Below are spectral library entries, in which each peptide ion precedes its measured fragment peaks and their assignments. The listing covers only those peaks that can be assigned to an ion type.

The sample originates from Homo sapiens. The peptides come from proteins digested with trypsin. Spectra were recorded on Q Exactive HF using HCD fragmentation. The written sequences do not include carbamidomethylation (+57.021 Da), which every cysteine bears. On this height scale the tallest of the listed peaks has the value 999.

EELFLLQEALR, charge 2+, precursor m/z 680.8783
120.081 999 imm. F
158.093 73 y1-NH3
175.119 412 y1
231.098 51 a2
241.082 57 b2-H2O
259.091 106 b2
354.165 73 b3-H2O
372.177 44 b3
488.284 72 y4
616.344 101 y5
729.425 203 y6
842.514 160 y7
989.578 126 y8
1102.654 47 y9
Confidence: near certain

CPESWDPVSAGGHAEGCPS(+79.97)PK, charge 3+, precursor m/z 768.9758
110.072 223 imm. H
129.103 222 y1-H2O
133.044 146 a1
169.134 116 int(PV-CO)
197.130 103 int(PV)
226.156 162 y2-H2O
230.096 235 a2
244.166 482 y2
258.092 345 b2
302.115 111 int(WD)
387.134 600 b3
410.241 164 y4-H3PO4
474.166 326 b4
508.218 115 y4
618.776 242 y13-H3PO4++
667.766 171 y13++
690.788 156 b13++
716.838 999 y15-H3PO4++
717.307 114 y14++
736.316 377 precursor-H3PO4+++
756.337 194 y7-H3PO4
763.306 530 precursor-NH3+++
765.826 731 y15++
766.327 755 y15++ iso1
774.350 258 y16-H3PO4++
774.853 418 y16-H3PO4++ iso1
775.276 350 b6
823.339 159 y16++
827.373 260 y8-H3PO4
867.389 213 y17-H3PO4++
910.907 256 y18-H3PO4++
916.379 148 y17++
916.880 242 y17++ iso1
925.349 108 y8
959.897 167 y18++
960.396 276 y18++ iso1
975.427 107 y19-H3PO4++
975.930 237 y19-H3PO4++ iso1
1078.477 123 y11-H3PO4
1236.546 127 y13-H3PO4
Confidence: near certain